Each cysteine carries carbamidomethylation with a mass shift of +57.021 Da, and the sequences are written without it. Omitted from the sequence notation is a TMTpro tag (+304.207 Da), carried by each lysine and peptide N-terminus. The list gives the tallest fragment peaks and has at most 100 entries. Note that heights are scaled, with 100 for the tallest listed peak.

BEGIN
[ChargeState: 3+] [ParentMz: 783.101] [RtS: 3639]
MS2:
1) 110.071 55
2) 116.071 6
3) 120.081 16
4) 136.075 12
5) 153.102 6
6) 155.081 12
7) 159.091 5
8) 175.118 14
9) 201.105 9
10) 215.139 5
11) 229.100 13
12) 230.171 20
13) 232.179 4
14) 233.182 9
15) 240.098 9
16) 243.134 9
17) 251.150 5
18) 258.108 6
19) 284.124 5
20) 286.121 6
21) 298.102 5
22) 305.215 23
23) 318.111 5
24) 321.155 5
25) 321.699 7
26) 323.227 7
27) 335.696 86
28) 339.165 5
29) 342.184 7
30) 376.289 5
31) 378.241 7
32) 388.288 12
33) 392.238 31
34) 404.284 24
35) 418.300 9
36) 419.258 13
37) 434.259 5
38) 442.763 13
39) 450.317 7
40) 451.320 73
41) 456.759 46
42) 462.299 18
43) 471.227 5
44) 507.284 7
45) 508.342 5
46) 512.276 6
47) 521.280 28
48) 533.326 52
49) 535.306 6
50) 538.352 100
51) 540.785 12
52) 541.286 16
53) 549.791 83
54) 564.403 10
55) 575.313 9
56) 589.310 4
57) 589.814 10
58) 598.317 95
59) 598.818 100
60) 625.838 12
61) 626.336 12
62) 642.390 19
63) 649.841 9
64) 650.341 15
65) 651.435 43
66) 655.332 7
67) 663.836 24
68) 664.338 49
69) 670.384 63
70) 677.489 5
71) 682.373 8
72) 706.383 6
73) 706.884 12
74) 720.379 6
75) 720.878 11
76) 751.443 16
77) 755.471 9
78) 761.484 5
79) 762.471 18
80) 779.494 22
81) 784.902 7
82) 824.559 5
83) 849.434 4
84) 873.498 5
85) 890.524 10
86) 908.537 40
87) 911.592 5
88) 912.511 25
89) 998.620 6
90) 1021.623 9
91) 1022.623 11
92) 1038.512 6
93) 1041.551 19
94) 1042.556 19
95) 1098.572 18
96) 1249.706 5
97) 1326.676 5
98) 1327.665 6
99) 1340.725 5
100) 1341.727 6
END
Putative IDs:
#1 VEHLEEGPMIEQLSK [0.99]
Modifications: only the fixed ones | Calculated mass: 2346.2750 Da | Share of listed intensity explained: 73% | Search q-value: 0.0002 | Protein: Large ribosomal subunit protein mL42 (MRPL42, Q9Y6G3) | Protein positions: 100-114 | Precursor neutral mass: 2346.281 Da | Order taken from the database: none
Fragment assignments: y1 at 451.320, y2 at 538.352, y3 at 651.435, y4 at 779.494, y5 at 908.537, y6 at 1021.623, y8 at 1249.706, b1 at 404.284, b2 at 533.326, b3 at 670.384, b3^2 at 335.696, b4^2 at 392.238, b5 at 912.511, b5^2 at 456.759, b6 at 1041.551, b6^2 at 521.280, b7 at 1098.572, b7^2 at 549.791, b8^2 at 598.317, b9 at 1326.676, b9^2 at 663.836, b10^2 at 720.379, b11^2 at 784.902, y4-H2O at 761.484, y4-NH3 at 762.471, y5-H2O at 890.524, b6-H2O^2 at 512.276, b7-H2O^2 at 540.785, b8-H2O^2 at 589.310, a1 at 376.289, a3 at 642.390, int(GP) at 155.081, int(PM-CO) at 201.105, int(LE-CO) at 215.139, int(PM) at 229.100, int(EQ-H2O) at 240.098, int(LE) at 243.134, int(HL) at 251.150, int(EQ) at 258.108, int(EGP) at 284.124, int(GPM) at 286.121, int(PMI) at 342.184, int(PMIE) at 471.227, H immonium at 110.071, cleaved tag at 305.215, b7-H2O^2 13C at 541.286, b8^2 13C at 598.818, y6 13C at 1022.623, b6 13C at 1042.556

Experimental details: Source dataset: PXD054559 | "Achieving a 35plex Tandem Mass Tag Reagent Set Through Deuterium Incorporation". The sample material stems from Homo sapiens. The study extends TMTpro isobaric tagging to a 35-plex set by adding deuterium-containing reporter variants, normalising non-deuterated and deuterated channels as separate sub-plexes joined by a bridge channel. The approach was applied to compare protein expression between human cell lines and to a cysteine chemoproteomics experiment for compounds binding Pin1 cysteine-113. The sample was digested using trypsin. The method of fragmentation was HCD.